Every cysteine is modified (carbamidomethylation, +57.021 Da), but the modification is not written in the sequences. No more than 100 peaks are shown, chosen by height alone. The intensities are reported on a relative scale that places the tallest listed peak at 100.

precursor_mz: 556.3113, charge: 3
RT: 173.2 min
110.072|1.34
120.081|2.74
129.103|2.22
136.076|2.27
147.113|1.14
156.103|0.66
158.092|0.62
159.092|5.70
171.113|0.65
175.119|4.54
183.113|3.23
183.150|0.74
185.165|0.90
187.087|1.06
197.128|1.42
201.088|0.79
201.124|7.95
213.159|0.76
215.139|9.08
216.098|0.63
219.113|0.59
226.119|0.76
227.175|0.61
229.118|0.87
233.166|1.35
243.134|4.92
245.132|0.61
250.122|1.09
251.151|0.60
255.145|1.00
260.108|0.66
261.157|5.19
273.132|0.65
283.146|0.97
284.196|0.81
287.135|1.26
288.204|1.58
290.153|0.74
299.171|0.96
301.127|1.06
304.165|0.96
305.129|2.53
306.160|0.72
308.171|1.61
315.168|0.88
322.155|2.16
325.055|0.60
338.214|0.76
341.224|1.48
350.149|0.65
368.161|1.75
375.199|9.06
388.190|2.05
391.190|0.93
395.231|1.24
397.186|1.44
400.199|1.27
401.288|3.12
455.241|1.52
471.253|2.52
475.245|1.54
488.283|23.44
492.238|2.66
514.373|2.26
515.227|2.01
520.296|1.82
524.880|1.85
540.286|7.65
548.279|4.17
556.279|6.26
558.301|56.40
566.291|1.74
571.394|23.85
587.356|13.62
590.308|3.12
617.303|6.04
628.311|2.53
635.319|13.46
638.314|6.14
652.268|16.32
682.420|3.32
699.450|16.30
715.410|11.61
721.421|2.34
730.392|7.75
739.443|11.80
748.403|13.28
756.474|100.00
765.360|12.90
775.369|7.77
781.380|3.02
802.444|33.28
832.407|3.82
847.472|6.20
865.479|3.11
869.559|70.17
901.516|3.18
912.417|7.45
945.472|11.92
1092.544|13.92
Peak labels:
175.119: y1 +R
304.165: y2 +E
375.199: y3 +A
488.283: y4 +L
587.356: y5 +V
715.410: y7 +GA
802.444: y8 +S
901.516: y9 +V
229.118: b2 +EV
566.291: b5 +SLH
865.479: b8 +SLV
158.092: y1-17
287.135: y2-17
471.253: y4-17
548.279: b5-18
635.319: b6-18
748.403: b7-18
847.472: b8-18
201.124: a2
216.098: internal SGA
284.196: internal AVL
315.168: internal VSGA
110.072: Imm-H
Ranking:
1) EVSLHSLVSGAVLAER | 99%
Modifications: none; Formula: C72H123N21O24; Monoisotopic mass: 1665.9050 Da; Error: +4.2 ppm; Share of listed intensity explained: 24%; Cleavages seen: 10 of 15; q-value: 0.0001; Protein match: SAG-related sequence SRS14A (TGVEG_254060, V4Z8J2); Position in protein: 258-273; Protein's organism: Toxoplasma gondii; Observed mass: 1665.912 Da; Residues the ladder does not order: E1-V2, S3-H5, S6-L7, G10-A11

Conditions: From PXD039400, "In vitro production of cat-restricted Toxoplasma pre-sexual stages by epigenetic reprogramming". Organisms in this study: Homo sapiens and Toxoplasma gondii RH. The sample: strain: RH AP2XII-1 mAID / AP2XI-2 mAID; material: infected human foreskin fibroblast cells; genotype: AP2XII-1 and AP2XI-2 conditional double knockdown (auxin-inducible degron); treatment: indole-3-acetic acid (AP2 depletion); time: 48 h; medium: DMEM with 10% fetal bovine serum. The proteins had been digested by trypsin. These spectra were measured on Q Exactive HF.